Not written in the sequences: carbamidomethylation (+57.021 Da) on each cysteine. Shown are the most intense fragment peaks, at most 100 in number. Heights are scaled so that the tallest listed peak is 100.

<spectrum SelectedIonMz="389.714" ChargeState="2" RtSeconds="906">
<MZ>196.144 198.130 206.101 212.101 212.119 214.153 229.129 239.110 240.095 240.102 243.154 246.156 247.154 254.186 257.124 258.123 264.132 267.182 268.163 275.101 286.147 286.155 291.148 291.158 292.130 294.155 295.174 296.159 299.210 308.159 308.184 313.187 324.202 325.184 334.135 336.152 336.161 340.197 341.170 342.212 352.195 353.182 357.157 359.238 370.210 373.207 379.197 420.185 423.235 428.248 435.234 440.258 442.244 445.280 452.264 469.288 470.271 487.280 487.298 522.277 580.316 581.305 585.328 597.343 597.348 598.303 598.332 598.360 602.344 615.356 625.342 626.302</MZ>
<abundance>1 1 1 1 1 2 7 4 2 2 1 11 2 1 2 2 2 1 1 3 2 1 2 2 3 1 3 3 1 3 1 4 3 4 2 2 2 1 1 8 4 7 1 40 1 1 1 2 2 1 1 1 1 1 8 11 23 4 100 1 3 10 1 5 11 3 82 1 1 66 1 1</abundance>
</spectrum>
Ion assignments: 246.156 is y(2) +AR; 359.238 is y(3) +L; 487.298 is y(5) +AG; 292.130 is b(3) +GAY; 420.185 is b(5) +AG; 229.129 is y(2)-17; 342.212 is y(3)-17; 470.271 is y(5)-17; 264.132 is a(3); 313.187 is internal-AGLA
Assignment: GAYAGLAR
Estimated confidence: 70%
Could also be: none found

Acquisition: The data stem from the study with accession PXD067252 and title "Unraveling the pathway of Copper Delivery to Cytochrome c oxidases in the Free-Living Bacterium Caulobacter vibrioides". The sample under study is from Caulobacter vibrioides NA1000. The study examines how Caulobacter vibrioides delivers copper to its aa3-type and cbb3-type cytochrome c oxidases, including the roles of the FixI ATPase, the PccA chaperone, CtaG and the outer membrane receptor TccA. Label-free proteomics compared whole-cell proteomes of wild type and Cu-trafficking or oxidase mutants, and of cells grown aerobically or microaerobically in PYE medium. Sample details: strain: NA1000; material: whole cells. The proteins were cleaved with trypsin. Acquisition instrument: timsTOF Pro.